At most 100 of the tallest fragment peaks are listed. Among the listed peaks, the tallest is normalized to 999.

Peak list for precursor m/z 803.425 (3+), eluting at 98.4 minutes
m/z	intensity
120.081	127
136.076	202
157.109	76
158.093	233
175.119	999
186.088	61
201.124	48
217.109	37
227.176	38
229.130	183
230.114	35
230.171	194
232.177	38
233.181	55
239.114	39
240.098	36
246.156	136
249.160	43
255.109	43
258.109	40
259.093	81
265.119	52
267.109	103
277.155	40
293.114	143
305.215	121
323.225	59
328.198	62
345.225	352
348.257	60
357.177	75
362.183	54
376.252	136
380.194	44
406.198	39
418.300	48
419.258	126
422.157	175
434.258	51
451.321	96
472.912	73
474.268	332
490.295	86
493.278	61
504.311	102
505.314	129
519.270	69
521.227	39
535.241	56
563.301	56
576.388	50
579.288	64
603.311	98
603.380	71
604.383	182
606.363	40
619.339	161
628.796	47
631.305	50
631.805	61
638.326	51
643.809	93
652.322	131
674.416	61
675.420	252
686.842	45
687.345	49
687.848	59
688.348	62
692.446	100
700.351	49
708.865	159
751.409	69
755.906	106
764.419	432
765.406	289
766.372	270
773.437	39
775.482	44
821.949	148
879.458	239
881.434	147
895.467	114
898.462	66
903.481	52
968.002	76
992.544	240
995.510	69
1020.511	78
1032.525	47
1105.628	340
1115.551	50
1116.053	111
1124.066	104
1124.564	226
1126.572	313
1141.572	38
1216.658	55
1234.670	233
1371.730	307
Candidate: [TMTpro]-NAEFDRHELLIYEEVAR
Estimated probability: 0.99
Molecular formula: C101[13C]7H167N27[15N]2O33; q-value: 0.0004; Protein match: MAGUK p55 subfamily member 2 (Mpp2, D3ZAA9); Location: 328-344; Observed mass: 2407.253 Da
Explained peaks:
y1 175.119
y2 246.156
y3 345.225
y4 474.268
y5 603.311
y6 766.372
y7 879.458
y8 992.544
y9 1105.628
y10 1234.670
y11 1371.730
y12^2 764.419
y14^2 895.467
y16^2 995.510
b1 419.258
b2 490.295
b3 619.339
b5 881.434
b6^2 519.270
b8^2 652.322
b9^2 708.865
b10^2 765.406
b11^2 821.949
b12^2 903.481
b13^2 968.002
b14^2 1032.525
y1-18 157.109
y1-17 158.093
y2-17 229.130
y3-17 328.198
y10-18 1216.658
y12-17^2 755.906
b6-17 1020.511
b7-17^2 579.288
b8-17^2 643.809
b9-17^2 700.351
internal LL 227.176
internal HE-28 239.114
internal IY-28 249.160
internal EE 259.093
internal YE-28 265.119
internal HE 267.109
internal IY 277.155
internal YE 293.114
internal HEL-18 362.183
internal HEL 380.194
internal IYE 406.198
internal YEE 422.157
internal HELL 493.278
internal YEEV 521.227
internal IYEE 535.241
immonium F 120.081
immonium Y 136.076
intact tag 305.215

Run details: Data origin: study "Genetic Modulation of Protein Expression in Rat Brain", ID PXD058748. Sample origin: Rattus norvegicus. The sample: material: whole brain. The protease here was trypsin. Peptides were fragmented with HCD and the spectra were recorded on Orbitrap Fusion.